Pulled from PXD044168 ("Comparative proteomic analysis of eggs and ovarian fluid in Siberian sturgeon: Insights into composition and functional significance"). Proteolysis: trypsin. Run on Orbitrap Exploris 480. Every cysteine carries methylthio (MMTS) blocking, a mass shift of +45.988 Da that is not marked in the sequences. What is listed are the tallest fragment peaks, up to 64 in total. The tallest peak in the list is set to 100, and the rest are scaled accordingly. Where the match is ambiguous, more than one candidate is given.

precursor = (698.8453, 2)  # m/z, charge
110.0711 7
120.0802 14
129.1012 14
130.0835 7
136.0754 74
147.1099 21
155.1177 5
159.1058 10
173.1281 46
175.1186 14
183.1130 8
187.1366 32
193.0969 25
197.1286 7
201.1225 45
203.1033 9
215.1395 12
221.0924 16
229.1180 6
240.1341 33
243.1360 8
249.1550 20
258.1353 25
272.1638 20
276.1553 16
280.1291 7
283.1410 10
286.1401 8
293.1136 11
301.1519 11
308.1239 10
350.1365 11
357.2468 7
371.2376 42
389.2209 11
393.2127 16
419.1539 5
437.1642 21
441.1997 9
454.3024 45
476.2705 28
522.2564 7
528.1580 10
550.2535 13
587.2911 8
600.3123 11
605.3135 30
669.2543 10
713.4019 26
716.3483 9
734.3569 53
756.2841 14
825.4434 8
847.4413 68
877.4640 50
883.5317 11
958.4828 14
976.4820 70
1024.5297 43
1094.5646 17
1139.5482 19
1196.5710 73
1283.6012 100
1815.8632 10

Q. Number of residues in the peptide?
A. Residue count: 12.

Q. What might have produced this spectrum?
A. ISGYEIEESIEK
Est. probability: 0.99

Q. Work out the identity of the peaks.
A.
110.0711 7 ?
120.0802 14 ?
129.1012 14 y1-H2O
130.0835 7 ?
136.0754 74 imm(Y)
147.1099 21 ?
155.1177 5 ?
159.1058 10 ?
173.1281 46 a2
175.1186 14 ?
183.1130 8 b2-H2O
187.1366 32 ?
193.0969 25 internal-GY-CO
197.1286 7 ?
201.1225 45 b2
203.1033 9 ?
215.1395 12 internal-EI-CO
221.0924 16 internal-GY
229.1180 6 ?
240.1341 33 b3-H2O
243.1360 8 internal-EI
249.1550 20 ?
258.1353 25 ?
272.1638 20 ?
276.1553 16 y2
280.1291 7 ?
283.1410 10 ?
286.1401 8 ?
293.1136 11 internal-YE
301.1519 11 ?
308.1239 10 internal-SGY
350.1365 11 internal-GYE
357.2468 7 ?
371.2376 42 ?
389.2209 11 ?
393.2127 16 ?
419.1539 5 ?
437.1642 21 internal-SGYE
441.1997 9 ?
454.3024 45 ?
476.2705 28 y4
522.2564 7 a5
528.1580 10 ?
550.2535 13 b5
587.2911 8 ?
600.3123 11 ?
605.3135 30 y5
669.2543 10 ?
713.4019 26 ?
716.3483 9 y6-H2O
734.3569 53 y6
756.2841 14 ?
825.4434 8 ?
847.4413 68 y7
877.4640 50 ?
883.5317 11 ?
958.4828 14 ?
976.4820 70 y8
1024.5297 43 ?
1094.5646 17 ?
1139.5482 19 y9
1196.5710 73 y10
1283.6012 100 y11
1815.8632 10 ?

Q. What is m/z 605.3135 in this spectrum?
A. m/z 605.3135 is identified as y5, representing the last 5 residues (ESIEK), charge 1+.

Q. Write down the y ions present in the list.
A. y2, y4, y5, y6, y7, y8, y9, y10 and y11.